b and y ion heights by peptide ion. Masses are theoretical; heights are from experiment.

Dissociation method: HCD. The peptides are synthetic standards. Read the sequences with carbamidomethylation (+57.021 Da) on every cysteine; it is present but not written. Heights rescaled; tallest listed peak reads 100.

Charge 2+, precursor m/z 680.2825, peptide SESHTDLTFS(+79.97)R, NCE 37
175.119	71	y1
217.082	100	b2
304.114	21	b3
441.173	82	b4
542.221	40	b5
657.247	44	b6

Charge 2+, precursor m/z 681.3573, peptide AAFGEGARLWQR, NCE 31
143.081	15	b2
175.119	100	y1
290.150	10	b3
303.178	13	y2
347.171	10	b4
415.243	4	y6++
443.754	88	y7++
476.214	4	b5
489.257	22	y3
530.272	4	b10++
536.786	8	y9++
610.320	24	y10++
645.839	7	y11++
760.374	18	b8
873.458	11	b9
886.501	3	y7
1059.537	18	b10
1072.565	6	y9
1187.596	39	b11

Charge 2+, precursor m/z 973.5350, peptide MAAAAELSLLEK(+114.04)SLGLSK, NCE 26
147.113	7	y1
203.085	6	b2
234.145	35	y2
274.122	18	b3
345.159	27	b4
347.229	12	y3
404.250	38	y4
416.196	24	b5
517.334	16	y5
545.239	43	b6
604.366	46	y6
658.323	42	b7
745.355	22	b8
765.940	6	y13++
801.459	20	y14++
836.978	33	y15++
846.504	36	y7
858.439	18	b9
872.496	35	y16++
900.482	12	b17++
908.015	9	y17++
971.523	25	b10
975.547	70	y8
1088.631	87	y9
1100.566	17	b11
1201.715	57	y10
1288.747	100	y11
1342.703	22	b12
1401.831	51	y12
1429.736	12	b13
1530.874	35	y13
1601.911	15	y14
1712.925	11	b16

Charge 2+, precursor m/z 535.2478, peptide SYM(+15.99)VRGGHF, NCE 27
166.086	19	y1
251.103	18	b2
303.145	12	y2
360.167	2	y3
398.138	7	b3
410.200	25	y7++
417.188	7	y4
452.708	100	b8++
491.732	22	y8++
497.206	2	b4
573.289	15	y5
653.308	8	b5
672.358	27	y6
767.350	22	b7
819.393	42	y7
904.409	21	b8

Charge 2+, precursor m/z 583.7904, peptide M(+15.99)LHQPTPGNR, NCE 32
175.119	4	y1
261.127	1	b2
398.186	20	b3
443.236	11	y4
453.731	33	y8++
526.244	18	b4
544.284	4	y5
641.337	100	y6
724.345	4	b6
769.395	26	y7
906.454	12	y8

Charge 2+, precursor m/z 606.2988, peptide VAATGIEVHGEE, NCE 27
148.060	9	y1
171.113	100	b2
242.150	39	b3
334.124	2	y3
343.198	20	b4
400.219	6	b5
435.204	2	y8++
471.183	29	y4
485.727	14	y9++
513.303	4	b6
521.246	15	y10++
532.772	3	b11++
556.765	3	y11++
570.252	15	y5
642.346	2	b7
699.294	30	y6
812.378	16	y7
869.400	68	y8
878.473	2	b9
970.448	53	y9
1041.485	69	y10
1064.537	3	b11
1112.522	23	y11

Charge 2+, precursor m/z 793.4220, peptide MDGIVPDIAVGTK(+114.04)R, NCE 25
304.096	6	b3
417.180	20	b4
516.249	15	b5
535.801	12	y9++
575.326	7	y4
585.336	9	y10++
670.388	2	y12++
674.394	5	y5
745.432	7	y6
841.412	2	b8
858.516	4	y7
912.450	1	b9
973.543	2	y8
1011.518	2	b10
1070.595	100	y9
1169.664	13	y10

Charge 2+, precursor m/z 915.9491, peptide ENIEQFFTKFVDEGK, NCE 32
147.113	13	y1
204.134	47	y2
244.093	100	b2
333.177	30	y3
357.177	29	b3
448.204	38	y4
486.219	14	b4
535.779	1	y9++
547.272	18	y5
609.314	4	y10++
614.278	7	b5
673.343	6	y11++
694.341	34	y6
737.864	11	y12++
761.346	7	b6
794.406	10	y13++
822.436	18	y7
842.896	1	b14++
851.428	4	y14++
908.415	5	b7
923.483	24	y8
1009.463	2	b8
1070.552	36	y9
1217.620	33	y10
1284.626	4	b10
1345.679	14	y11
1383.694	3	b11
1474.721	15	y12
1498.721	5	b12
1587.805	2	y13
1627.764	2	b13

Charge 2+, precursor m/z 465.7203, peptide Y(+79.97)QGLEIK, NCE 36
147.113	77	y1
260.197	100	y2
372.096	18	b2
389.239	21	y3
429.117	9	b3
502.324	10	y4
559.345	98	y5
687.404	7	y6

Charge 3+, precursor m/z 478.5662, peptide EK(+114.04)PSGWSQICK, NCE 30
147.113	14	y1
307.143	53	y2
318.163	10	y5++
372.188	23	b2
400.190	8	b6++
411.202	4	y6++
420.228	48	y3
531.755	9	y9++
548.286	20	y4
556.273	2	b4
613.294	15	b5
635.318	100	y5
799.373	8	b6
821.397	6	y6
878.419	8	y7
886.405	2	b7
965.451	6	y8

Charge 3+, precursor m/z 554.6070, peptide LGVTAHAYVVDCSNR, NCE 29
171.113	15	b2
175.119	7	y1
268.616	4	y4++
270.181	2	b3
289.162	2	y2
290.166	4	b6++
326.129	5	y5++
375.664	4	y6++
376.194	15	y3
407.216	6	b8++
536.225	46	y4
579.325	5	b6
610.777	21	y10++
646.296	8	y11++
650.362	8	b7
651.252	88	y5
696.820	27	y12++
746.354	27	y13++
750.320	57	y6
774.865	100	y14++
813.425	35	b8
849.388	21	y7
912.494	40	b9
1011.562	2	b10
1012.452	29	y8
1083.489	28	y9
1220.548	6	y10

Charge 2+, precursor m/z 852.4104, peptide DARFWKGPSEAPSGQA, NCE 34
187.071	2	b2
218.114	10	y2
275.135	10	y3
343.172	24	b3
362.167	7	y4
459.220	100	y5
479.748	3	b8++
490.241	15	b4
523.264	2	b9++
530.257	24	y6
587.786	3	b10++
623.304	9	b11++
659.299	3	y7
671.831	9	b12++
676.320	29	b5
715.347	5	b13++
743.857	5	b14++
759.378	2	y14++
794.897	8	y15++
804.415	51	b6
807.887	10	b15++
861.437	14	b7
900.406	10	y10
958.489	3	b8
1028.501	7	y11
1045.521	6	b9
1174.564	34	b10
1214.580	1	y12
1245.601	34	b11
1486.707	2	b14